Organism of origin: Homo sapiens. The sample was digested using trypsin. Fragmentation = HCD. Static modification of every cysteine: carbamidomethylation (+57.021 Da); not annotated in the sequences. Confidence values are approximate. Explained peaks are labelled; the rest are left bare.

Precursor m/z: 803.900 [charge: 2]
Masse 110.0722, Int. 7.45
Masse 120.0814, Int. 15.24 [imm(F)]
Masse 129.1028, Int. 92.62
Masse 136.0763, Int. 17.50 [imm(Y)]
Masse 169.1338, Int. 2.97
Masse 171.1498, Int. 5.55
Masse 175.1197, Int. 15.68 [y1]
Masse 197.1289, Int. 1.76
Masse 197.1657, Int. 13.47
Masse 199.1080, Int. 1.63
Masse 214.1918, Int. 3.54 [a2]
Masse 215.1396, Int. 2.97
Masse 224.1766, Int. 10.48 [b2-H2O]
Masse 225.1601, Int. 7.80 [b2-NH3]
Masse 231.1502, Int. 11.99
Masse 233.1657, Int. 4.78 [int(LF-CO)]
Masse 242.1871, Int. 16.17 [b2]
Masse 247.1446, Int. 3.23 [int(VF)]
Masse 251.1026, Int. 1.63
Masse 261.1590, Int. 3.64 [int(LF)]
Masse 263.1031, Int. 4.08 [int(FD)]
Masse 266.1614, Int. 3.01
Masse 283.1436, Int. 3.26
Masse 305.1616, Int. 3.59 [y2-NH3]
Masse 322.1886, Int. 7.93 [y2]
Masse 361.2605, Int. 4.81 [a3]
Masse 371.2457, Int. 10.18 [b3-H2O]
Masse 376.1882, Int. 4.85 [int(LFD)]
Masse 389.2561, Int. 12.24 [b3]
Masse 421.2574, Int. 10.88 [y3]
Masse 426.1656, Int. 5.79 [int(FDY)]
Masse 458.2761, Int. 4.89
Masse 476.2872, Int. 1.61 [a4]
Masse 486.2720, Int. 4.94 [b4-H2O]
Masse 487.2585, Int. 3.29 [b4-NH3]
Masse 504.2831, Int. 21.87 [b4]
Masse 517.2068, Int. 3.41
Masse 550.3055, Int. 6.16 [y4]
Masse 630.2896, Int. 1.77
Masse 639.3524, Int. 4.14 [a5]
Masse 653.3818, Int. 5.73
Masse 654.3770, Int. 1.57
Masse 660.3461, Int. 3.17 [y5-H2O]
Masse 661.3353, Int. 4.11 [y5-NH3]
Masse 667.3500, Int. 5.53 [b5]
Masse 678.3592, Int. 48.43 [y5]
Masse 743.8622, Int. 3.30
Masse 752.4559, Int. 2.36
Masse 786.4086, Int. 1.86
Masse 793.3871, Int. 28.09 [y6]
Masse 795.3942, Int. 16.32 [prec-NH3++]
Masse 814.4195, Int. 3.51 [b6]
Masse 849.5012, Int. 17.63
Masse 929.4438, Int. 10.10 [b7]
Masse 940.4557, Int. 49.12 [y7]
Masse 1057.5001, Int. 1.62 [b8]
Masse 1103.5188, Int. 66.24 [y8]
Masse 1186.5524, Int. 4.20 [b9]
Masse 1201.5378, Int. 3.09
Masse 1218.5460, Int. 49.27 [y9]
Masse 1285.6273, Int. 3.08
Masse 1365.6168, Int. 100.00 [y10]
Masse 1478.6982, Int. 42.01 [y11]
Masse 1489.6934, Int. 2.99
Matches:
* KLFDYFN[Deamidated]QEVFR [confident]
PTMs: deamidation on N7
Theoretical neutral mass: 1605.7827 Da
Intensity explained: 76%
Protein match: Inositol polyphosphate-5-phosphatase A (INPP5A, Q14642)
Protein positions: 284-295
Organism: Homo sapiens
Precursor neutral mass: 1605.785 Da
Residues the ladder does not order: none